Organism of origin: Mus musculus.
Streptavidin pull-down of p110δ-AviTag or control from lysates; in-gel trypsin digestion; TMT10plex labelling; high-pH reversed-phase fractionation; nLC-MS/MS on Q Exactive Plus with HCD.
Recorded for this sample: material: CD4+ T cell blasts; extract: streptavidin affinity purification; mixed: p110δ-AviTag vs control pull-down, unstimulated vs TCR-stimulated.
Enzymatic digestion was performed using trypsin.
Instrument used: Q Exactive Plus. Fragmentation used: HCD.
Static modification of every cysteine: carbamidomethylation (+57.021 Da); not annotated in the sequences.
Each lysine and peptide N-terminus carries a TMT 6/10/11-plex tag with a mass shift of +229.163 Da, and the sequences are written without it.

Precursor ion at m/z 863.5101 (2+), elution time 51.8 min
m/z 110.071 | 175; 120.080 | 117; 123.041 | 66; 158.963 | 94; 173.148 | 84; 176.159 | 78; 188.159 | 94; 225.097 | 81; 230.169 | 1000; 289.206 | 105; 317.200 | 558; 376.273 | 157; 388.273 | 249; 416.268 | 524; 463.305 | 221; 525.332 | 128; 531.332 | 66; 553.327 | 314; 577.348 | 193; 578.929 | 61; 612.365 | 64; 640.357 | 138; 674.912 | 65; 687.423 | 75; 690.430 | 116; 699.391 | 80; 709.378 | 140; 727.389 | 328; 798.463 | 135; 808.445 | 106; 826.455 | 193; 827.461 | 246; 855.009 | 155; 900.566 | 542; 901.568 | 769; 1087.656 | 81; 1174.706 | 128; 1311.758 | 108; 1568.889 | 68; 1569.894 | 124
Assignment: SVHSSVPLLNSK
Estimated probability: 0.99
Molecular formula: C71[13C]8H134N18[15N]2O22; Theoretical neutral mass: 1725.0191 Da; Share of listed intensity explained: 69%; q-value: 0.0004; Neutral mass: 1725.006 Da
Explained peaks:
230.17 → whole tag
317.20 → b1+
900.57 → y6+
416.27 → b2+
727.39 → b5+
553.33 → b3+
388.27 → a2+
463.31 → y2+
577.35 → y3+
826.46 → b6+
110.07 → Imm-H
376.27 → y1+
709.38 → b5-H2O+
640.36 → b4+
798.46 → a6+
525.33 → a3+
690.43 → y4+
808.45 → b6-H2O+
289.21 → a1+
225.10 → internal HS
699.39 → a5+
612.37 → a4+